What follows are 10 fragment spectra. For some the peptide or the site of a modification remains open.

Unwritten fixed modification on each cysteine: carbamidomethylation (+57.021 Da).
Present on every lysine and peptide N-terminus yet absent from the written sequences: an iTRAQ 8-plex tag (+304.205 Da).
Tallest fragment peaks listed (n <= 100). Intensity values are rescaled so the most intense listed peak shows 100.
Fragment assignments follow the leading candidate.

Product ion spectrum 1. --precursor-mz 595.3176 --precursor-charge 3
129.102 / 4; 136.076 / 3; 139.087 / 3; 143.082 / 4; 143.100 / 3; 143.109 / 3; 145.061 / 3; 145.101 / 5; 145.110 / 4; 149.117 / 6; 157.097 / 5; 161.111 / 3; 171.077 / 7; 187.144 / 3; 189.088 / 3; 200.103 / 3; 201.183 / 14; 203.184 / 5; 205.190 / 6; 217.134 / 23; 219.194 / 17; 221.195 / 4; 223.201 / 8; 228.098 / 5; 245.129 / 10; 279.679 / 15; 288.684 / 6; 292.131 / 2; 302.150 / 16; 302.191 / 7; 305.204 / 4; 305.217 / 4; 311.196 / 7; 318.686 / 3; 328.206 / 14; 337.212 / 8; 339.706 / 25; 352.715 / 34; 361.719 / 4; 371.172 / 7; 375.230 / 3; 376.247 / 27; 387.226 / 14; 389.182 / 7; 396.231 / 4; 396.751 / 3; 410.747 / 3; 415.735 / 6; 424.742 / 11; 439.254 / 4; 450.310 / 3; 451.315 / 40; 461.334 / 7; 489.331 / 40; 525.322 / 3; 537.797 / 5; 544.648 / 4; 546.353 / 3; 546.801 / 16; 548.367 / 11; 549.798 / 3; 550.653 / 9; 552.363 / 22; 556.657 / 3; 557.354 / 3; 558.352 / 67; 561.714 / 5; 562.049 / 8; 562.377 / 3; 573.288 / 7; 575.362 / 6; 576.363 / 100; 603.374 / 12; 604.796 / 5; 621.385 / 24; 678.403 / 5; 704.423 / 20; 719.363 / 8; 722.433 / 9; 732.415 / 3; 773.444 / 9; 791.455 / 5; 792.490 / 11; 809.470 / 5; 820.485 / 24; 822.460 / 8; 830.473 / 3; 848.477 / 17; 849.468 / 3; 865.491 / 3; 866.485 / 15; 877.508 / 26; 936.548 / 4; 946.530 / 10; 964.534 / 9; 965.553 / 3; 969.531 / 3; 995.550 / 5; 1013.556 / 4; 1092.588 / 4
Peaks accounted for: 451.32 = y1; 552.36 = y2; 719.36 = y3; 604.80 = y8^2; 376.25 = b1; 489.33 = b2; 576.36 = b3; 820.49 = b5; 877.51 = b6; 964.53 = b7; 621.39 = y3-H3PO4; 311.20 = y3-H3PO4^2; 722.43 = y4-H3PO4; 361.72 = y4-H3PO4^2; 809.47 = y5-H3PO4; 866.49 = y6-H3PO4; 1013.56 = y7-H3PO4; 558.35 = b3-H2O; 946.53 = b7-H2O; 461.33 = a2; 548.37 = a3; 792.49 = a5; 936.55 = a7; 145.06 = internal GS; 171.08 = internal ST-H2O; 189.09 = internal ST; 217.13 = internal PF-CO; 245.13 = internal PF; 292.13 = internal FGS; 302.15 = internal PFG; 389.18 = internal SPFG; 305.22 = cleaved tag; 965.55 = b7 13C
Possible peptides:
* ALSPFGSTS(ph)TK (98%)

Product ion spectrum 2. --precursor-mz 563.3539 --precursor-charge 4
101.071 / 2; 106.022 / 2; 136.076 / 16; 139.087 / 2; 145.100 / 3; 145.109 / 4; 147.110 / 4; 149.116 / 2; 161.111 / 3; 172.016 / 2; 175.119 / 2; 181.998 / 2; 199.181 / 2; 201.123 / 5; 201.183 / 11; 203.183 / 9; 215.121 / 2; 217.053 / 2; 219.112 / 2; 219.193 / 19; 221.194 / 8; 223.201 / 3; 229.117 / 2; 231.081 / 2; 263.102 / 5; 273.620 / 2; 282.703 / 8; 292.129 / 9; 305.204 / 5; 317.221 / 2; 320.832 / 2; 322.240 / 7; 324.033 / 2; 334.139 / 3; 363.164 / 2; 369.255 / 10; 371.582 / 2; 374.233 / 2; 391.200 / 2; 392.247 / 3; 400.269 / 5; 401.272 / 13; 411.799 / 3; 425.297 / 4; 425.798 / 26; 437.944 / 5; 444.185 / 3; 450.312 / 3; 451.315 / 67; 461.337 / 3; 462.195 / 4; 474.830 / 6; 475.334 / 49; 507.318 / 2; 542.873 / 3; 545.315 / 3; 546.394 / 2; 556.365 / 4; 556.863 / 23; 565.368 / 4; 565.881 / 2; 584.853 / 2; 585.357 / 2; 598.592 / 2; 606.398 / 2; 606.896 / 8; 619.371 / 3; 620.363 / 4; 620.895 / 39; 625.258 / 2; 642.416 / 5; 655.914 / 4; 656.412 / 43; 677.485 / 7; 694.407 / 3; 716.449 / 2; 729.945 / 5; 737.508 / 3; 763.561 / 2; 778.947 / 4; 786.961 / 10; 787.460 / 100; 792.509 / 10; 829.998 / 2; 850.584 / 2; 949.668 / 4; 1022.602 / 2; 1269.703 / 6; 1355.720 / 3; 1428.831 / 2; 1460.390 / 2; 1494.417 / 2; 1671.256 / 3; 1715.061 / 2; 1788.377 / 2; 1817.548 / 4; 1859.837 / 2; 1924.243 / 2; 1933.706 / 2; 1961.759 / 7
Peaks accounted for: 451.32 = y1; 282.70 = y2^2; 677.49 = y3; 792.51 = y4; 737.51 = b1; 369.26 = b1^2; 850.58 = b2; 425.80 = b2^2; 949.67 = b3; 475.33 = b3^2; 556.86 = b4^2; 620.90 = b5^2; 656.41 = b6^2; 729.95 = b7^2; 787.46 = b8^2; 546.39 = y2-H2O; 778.95 = b8-NH3^2; 201.12 = internal DI-CO; 219.11 = internal AF; 229.12 = internal DI; 263.10 = internal FD; 292.13 = internal YQ; 334.14 = internal AFD; 363.16 = internal YQA; 391.20 = internal VYQ; 462.20 = internal QAFD; 101.07 = immonium Q; 136.08 = immonium Y
Possible peptides:
* KIVYQAFDIIK (99%)

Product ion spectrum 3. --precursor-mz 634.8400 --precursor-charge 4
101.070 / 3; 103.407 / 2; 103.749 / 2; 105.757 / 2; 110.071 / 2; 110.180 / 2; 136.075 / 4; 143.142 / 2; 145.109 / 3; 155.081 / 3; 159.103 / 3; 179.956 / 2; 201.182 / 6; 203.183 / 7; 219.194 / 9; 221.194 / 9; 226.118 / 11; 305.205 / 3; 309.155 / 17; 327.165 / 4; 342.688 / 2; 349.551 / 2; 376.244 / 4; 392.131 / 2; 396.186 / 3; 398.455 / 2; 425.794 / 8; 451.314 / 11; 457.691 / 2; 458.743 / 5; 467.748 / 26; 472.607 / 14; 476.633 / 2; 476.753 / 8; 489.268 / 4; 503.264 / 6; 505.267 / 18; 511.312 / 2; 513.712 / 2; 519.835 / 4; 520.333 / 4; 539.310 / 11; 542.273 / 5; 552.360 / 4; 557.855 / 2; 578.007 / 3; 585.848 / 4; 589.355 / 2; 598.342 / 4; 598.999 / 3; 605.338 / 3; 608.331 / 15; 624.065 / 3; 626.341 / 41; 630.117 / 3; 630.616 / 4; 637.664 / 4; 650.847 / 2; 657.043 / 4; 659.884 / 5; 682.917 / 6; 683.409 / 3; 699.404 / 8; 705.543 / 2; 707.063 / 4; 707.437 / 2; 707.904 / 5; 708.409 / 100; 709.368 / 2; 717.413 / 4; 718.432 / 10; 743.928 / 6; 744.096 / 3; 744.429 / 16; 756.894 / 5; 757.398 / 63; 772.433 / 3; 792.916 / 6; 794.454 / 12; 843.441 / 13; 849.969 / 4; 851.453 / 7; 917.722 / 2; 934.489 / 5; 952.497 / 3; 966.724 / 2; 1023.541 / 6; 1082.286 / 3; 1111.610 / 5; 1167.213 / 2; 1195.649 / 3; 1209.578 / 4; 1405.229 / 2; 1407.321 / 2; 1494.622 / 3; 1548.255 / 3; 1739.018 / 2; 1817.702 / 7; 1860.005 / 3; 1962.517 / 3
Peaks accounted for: 451.31 = y1; 552.36 = y2; 757.40 = y10^2; 505.27 = y10^3; 792.92 = y11^2; 843.44 = y12^2; 637.66 = y14^3; 376.24 = b1; 539.31 = b2; 626.34 = b3; 851.45 = b5; 952.50 = b6; 1023.54 = b7; 659.88 = y9-H3PO4^2; 708.41 = y10-H3PO4^2; 743.93 = y11-H3PO4^2; 794.45 = y12-H3PO4^2; 608.33 = b3-H2O; 934.49 = b6-H2O; 511.31 = a2; 598.34 = a3; 155.08 = internal PG; 226.12 = internal PQ; 309.16 = internal PQT-H2O; 327.17 = internal PQT; 101.07 = immonium Q; 136.08 = immonium Y
Possible peptides:
* AYSPQTAPGEEIRLS(ph)TK (90%)
* AYSPQTAPGEEIRLST(ph)K (5%)
The peaks do not settle the modification site.

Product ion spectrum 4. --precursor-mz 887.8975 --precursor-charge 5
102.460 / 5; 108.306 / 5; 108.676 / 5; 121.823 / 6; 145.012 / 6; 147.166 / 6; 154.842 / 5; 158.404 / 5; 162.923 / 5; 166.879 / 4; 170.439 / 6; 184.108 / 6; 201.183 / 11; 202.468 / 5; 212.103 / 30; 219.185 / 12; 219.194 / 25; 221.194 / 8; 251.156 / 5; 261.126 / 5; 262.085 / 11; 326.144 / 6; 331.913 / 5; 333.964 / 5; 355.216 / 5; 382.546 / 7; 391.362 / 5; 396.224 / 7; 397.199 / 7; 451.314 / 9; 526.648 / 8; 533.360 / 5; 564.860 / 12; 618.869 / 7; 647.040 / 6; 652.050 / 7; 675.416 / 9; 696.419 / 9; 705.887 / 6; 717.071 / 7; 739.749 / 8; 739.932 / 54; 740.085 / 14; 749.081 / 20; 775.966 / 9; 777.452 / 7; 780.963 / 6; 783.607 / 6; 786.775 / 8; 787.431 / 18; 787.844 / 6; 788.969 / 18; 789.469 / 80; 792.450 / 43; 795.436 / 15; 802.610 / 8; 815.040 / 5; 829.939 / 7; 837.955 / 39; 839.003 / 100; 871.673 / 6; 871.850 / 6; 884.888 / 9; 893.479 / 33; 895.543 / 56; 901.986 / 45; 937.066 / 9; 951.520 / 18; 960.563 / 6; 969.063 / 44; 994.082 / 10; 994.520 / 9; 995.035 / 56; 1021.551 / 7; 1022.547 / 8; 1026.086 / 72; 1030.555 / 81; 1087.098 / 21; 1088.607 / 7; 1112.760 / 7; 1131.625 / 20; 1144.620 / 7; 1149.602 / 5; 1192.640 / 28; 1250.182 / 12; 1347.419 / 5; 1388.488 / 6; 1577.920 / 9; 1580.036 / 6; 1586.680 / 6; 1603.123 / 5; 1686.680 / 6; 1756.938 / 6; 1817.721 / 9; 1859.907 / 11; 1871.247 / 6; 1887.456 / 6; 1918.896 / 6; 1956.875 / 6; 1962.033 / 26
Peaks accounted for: 451.31 = y1; 696.42 = y4; 564.86 = y5^2; 787.43 = y9^2; 837.96 = y10^2; 901.99 = y11^2; 951.52 = y12^2; 995.04 = y13^2; 1030.56 = y14^2; 1087.10 = y15^2; 1192.64 = y17^2; 795.44 = y17^3; 618.87 = b6^2; 675.42 = b7^2; 739.93 = b8^2; 1577.92 = b9; 789.47 = b9^2; 839.00 = b10^2; 895.54 = b11^2; 969.06 = b12^2; 1026.09 = b13^2; 1131.63 = b15^2; 893.48 = y11-NH3^2; 1021.55 = y14-H2O^2; 780.96 = b9-NH3^2; 960.56 = b12-NH3^2; 184.11 = internal NP-CO; 212.10 = internal NP; 261.13 = internal LM(ox); 262.09 = internal M(ox)N; 326.14 = internal NPN; 396.22 = internal PNIA
Possible peptides:
* ALKEEGLEVVLM(ox)NPNIASVQTNTDDKSASK selected as M+1 (98%)

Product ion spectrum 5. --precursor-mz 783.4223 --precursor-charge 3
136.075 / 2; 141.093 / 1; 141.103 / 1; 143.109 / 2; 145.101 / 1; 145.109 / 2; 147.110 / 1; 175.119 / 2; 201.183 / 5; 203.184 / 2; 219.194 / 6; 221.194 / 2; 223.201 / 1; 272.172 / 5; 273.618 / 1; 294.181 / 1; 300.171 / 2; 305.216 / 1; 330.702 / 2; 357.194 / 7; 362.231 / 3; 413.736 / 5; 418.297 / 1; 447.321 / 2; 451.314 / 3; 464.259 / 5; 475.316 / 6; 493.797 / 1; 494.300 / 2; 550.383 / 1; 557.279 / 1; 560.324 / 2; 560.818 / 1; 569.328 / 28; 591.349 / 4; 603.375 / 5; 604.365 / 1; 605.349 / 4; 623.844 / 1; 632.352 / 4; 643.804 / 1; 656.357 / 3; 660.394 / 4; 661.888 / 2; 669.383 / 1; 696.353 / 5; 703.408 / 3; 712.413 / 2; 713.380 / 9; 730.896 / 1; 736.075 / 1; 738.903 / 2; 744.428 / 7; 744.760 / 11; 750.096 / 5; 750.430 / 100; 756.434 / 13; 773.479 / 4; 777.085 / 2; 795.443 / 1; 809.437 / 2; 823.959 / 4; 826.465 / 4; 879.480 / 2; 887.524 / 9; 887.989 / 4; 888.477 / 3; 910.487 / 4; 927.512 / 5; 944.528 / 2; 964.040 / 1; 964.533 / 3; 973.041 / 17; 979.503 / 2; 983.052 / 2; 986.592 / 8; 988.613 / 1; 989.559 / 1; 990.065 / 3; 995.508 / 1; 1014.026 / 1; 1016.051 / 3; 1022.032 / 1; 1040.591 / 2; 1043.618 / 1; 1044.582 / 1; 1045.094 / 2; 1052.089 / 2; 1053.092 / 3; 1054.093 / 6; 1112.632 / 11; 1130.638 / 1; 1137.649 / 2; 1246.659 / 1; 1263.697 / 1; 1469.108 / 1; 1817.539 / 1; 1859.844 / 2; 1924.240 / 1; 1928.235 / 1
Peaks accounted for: 175.12 = y1; 272.17 = y2; 300.17 = y6^2; 656.36 = y7; 713.38 = y8; 357.19 = y8^2; 826.47 = y9; 413.74 = y9^2; 927.51 = y10; 464.26 = y10^2; 1040.59 = y11; 1137.65 = y12; 569.33 = y12^2; 362.23 = b1; 475.32 = b2; 603.38 = b3; 660.39 = b4; 773.48 = b5; 887.52 = b6; 986.59 = b7; 1043.62 = b8; 696.35 = y8-NH3; 809.44 = y9-NH3; 910.49 = y10-NH3; 560.32 = y12-H2O^2; 560.82 = y12-NH3^2; 1263.70 = y14-H3PO4; 632.35 = y14-H3PO4^2; 738.90 = y16-H3PO4^2; 795.44 = y17-H3PO4^2; 823.96 = y18-H3PO4^2; 887.99 = y19-H3PO4^2; 944.53 = y20-H3PO4^2; 1112.63 = b9-H3PO4; 989.56 = b19-H3PO4^2; 447.32 = a2; 750.43 = parent-H3PO4^3; 777.09 = parent-H2O^3; 305.22 = cleaved tag; 888.48 = y19-H3PO4^2 13C; 990.07 = b19-H3PO4^2 13C
Possible peptides:
* GIQGLNVGS(ph)PLTIGGGGGRPR selected as M+1 (99%)

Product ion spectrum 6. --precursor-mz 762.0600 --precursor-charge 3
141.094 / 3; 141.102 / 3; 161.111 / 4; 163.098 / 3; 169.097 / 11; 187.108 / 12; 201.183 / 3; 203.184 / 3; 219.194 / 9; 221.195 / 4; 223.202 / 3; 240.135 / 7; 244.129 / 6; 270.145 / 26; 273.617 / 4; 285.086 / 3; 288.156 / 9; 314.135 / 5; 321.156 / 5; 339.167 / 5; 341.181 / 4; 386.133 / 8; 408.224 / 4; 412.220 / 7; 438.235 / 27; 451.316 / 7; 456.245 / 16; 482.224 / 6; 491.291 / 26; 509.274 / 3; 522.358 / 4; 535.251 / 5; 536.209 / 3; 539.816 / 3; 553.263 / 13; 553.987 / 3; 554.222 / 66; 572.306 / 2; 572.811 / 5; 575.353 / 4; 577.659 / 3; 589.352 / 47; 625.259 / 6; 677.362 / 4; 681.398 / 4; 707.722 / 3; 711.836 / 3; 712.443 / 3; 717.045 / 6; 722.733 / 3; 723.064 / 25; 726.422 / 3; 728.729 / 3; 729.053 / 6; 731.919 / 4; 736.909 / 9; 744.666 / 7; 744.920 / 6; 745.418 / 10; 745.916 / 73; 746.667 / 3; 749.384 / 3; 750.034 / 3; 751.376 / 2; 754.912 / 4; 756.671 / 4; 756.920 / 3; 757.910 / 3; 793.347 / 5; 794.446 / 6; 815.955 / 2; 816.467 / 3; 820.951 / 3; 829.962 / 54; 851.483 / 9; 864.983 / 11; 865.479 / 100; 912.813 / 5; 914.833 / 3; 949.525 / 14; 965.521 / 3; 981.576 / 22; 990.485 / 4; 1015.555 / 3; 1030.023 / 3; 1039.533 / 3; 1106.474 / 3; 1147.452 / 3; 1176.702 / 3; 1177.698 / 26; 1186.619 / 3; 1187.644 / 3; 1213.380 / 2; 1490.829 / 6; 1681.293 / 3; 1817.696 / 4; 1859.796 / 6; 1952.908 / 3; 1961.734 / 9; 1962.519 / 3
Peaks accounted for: 285.09 = y2; 386.13 = y3; 554.22 = y5; 625.26 = y6; 793.35 = y8; 1106.47 = y11; 981.58 = b3; 491.29 = b3^2; 539.82 = b4^2; 1177.70 = b5; 589.35 = b5^2; 681.40 = b7^2; 1490.83 = b8; 745.92 = b8^2; 794.45 = b9^2; 829.96 = b10^2; 865.48 = b11^2; 949.53 = b13^2; 187.11 = y2-H3PO4; 288.16 = y3-H3PO4; 456.25 = y5-H3PO4; 536.21 = y5-H2O; 736.91 = b8-H2O^2; 820.95 = b10-H2O^2; 141.10 = internal PA-CO; 169.10 = internal PA; 240.14 = internal PAA; 270.15 = internal PAT; 314.14 = internal PSE; 341.18 = internal APAT; 408.22 = internal PAAPA; 482.22 = internal PSEPA; 509.27 = internal PAAPAT; 553.26 = internal PSEPAA
Possible peptides:
* KEDPVPSEPAAPATS(ph)V selected as M+1 (80%)
* KEDPVPSEPAAPAT(ph)SV selected as M+1 (15%)
The peaks do not settle the modification site.

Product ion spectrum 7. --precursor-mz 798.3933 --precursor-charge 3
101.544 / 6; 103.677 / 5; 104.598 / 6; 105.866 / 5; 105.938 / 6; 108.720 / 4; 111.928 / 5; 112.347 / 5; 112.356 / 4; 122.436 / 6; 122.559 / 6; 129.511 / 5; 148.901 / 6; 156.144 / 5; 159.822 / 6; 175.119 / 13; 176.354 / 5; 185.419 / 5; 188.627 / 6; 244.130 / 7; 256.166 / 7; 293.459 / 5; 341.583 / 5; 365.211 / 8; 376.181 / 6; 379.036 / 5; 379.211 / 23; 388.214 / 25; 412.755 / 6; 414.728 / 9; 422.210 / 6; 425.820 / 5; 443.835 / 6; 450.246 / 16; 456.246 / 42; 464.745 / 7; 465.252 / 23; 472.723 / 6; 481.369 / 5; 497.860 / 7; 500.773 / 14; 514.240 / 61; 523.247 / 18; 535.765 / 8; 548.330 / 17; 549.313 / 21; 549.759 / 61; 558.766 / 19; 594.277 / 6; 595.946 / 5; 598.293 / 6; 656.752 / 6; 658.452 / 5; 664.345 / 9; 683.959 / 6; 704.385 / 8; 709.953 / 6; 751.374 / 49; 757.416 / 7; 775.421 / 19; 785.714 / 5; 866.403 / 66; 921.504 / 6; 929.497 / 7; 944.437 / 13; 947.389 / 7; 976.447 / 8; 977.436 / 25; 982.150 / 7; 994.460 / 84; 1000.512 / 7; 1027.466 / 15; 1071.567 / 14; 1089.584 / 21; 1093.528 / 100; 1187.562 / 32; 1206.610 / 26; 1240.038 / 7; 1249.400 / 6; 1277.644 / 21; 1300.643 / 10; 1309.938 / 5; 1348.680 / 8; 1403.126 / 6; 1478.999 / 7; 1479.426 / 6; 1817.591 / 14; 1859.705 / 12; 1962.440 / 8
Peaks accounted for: 175.12 = y1; 379.21 = y3; 450.25 = y4; 549.31 = y5; 664.35 = y6; 751.37 = y7; 866.40 = y8; 994.46 = y9; 1093.53 = y10; 1206.61 = y11; 1277.64 = y12; 1348.68 = y13; 548.33 = b3; 944.44 = b7; 1187.56 = b10; 1300.64 = b11; 976.45 = y9-H2O; 977.44 = y9-NH3; 704.39 = b5-H3PO4; 775.42 = b6-H3PO4; 1027.47 = b8-H2O; 1089.58 = b10-H3PO4; 244.13 = internal AAT; 256.17 = internal AAI; 456.25 = internal IVQD
Possible peptides:
* TAAS(ph)SAATAAIVQDSDVAFGR (60%)
* TAASS(ph)AATAAIVQDSDVAFGR (40%)
The peaks do not settle the modification site.

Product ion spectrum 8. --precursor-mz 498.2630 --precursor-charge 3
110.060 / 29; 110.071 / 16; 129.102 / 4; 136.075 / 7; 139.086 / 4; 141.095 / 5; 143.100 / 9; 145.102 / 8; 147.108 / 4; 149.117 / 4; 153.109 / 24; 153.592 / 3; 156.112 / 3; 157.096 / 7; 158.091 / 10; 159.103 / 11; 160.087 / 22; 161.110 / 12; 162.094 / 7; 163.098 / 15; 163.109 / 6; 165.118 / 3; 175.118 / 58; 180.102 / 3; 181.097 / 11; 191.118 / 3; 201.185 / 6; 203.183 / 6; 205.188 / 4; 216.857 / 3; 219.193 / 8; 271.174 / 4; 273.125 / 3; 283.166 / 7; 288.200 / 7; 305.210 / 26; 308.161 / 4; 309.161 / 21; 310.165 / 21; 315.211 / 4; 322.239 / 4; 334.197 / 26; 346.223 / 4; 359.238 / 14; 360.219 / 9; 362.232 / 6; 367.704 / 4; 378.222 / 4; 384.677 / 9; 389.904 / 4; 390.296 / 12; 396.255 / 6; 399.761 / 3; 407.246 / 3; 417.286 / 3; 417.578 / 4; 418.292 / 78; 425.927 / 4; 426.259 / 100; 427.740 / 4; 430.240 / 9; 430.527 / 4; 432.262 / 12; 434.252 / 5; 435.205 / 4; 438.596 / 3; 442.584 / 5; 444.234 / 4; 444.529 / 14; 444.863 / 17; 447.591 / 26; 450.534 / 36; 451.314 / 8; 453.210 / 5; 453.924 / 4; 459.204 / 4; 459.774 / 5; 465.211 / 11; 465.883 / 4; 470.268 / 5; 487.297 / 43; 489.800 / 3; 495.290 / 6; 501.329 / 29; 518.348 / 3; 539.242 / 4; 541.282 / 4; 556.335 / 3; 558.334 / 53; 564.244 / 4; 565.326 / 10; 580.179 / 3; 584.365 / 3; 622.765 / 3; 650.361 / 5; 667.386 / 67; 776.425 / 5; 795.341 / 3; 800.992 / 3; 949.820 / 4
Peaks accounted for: 175.12 = y1; 288.20 = y2; 359.24 = y3; 487.30 = y4; 418.29 = b1; 158.09 = y1-NH3; 271.17 = y2-NH3; 470.27 = y4-NH3; 501.33 = b2-H3PO4; 390.30 = a1; 305.21 = cleaved tag
Possible peptides:
* IT(ph)LLT(ph)QALR (99%)

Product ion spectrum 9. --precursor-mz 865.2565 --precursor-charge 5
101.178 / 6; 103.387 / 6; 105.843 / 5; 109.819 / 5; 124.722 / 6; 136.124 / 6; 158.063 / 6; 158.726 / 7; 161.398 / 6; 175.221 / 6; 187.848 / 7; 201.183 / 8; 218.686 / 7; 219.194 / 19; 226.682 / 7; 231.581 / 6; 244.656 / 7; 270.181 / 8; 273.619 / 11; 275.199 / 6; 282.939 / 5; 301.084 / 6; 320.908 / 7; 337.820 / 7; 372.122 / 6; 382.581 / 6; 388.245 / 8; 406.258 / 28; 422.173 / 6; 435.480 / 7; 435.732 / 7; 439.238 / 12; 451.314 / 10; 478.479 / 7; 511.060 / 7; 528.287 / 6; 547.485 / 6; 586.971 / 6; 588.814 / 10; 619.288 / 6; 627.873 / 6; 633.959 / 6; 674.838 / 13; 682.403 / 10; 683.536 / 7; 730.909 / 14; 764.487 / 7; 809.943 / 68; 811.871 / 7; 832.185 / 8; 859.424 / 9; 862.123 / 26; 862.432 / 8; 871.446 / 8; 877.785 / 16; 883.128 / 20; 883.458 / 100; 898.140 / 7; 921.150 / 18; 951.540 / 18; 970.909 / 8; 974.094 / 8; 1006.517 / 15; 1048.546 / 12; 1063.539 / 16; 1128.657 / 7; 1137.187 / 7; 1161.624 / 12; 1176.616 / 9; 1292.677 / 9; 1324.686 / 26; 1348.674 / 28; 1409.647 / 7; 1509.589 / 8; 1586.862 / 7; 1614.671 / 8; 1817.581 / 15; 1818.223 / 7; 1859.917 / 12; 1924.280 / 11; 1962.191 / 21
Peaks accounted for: none made
Possible peptides: unassigned

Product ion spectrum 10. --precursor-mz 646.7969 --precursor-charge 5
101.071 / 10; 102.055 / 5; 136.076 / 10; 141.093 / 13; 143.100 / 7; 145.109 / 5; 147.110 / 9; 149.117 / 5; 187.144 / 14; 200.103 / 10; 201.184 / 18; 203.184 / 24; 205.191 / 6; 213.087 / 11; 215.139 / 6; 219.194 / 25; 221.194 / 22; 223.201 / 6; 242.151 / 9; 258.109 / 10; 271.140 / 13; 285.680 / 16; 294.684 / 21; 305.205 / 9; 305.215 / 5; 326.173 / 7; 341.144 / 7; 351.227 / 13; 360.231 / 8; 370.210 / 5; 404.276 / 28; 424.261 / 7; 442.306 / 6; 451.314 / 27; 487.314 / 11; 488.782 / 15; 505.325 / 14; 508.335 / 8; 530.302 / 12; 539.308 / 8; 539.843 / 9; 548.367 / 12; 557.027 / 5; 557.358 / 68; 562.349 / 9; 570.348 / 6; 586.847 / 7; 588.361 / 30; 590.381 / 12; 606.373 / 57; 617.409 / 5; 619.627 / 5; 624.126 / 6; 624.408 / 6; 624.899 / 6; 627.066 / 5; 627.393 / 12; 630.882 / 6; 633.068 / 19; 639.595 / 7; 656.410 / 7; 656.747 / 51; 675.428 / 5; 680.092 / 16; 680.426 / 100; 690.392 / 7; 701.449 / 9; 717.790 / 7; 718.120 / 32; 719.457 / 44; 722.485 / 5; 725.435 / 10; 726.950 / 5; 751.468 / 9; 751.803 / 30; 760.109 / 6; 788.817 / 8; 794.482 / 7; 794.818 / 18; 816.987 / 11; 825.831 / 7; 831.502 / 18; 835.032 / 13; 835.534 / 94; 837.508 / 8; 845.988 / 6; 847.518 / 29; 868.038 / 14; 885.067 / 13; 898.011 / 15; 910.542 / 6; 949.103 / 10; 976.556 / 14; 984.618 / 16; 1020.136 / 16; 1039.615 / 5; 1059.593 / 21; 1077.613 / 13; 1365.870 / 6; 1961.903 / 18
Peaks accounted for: 451.31 = y1; 442.31 = y2^2; 722.49 = y4^2; 835.53 = y6^2; 557.36 = y6^3; 885.07 = y7^2; 590.38 = y7^3; 949.10 = y8^2; 633.07 = y8^3; 984.62 = y9^2; 656.75 = y9^3; 1020.14 = y10^2; 680.43 = y10^3; 718.12 = y11^3; 751.80 = y12^3; 794.82 = y13^3; 837.51 = y14^3; 404.28 = b1; 505.33 = b2; 606.37 = b3; 719.46 = b4; 847.52 = b5; 976.56 = b6; 1077.61 = b7; 487.31 = b2-H2O; 588.36 = b3-H2O; 701.45 = b4-H2O; 1059.59 = b7-H2O; 187.14 = internal TL-CO; 200.10 = internal AQ; 215.14 = internal TL; 242.15 = internal LQ; 258.11 = internal QE; 271.14 = internal AAQ; 326.17 = internal VPE; 370.21 = internal AAQV; 562.35 = internal EK; 101.07 = immonium Q; 102.06 = immonium E; 305.22 = cleaved tag
Possible peptides:
* VTTLQETLAAQVPEKQKK selected as M+1 (99%)

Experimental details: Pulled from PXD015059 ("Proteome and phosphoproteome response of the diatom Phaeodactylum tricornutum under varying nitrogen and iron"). This one is from Phaeodactylum tricornutum. Instrument used: LTQ Orbitrap Velos.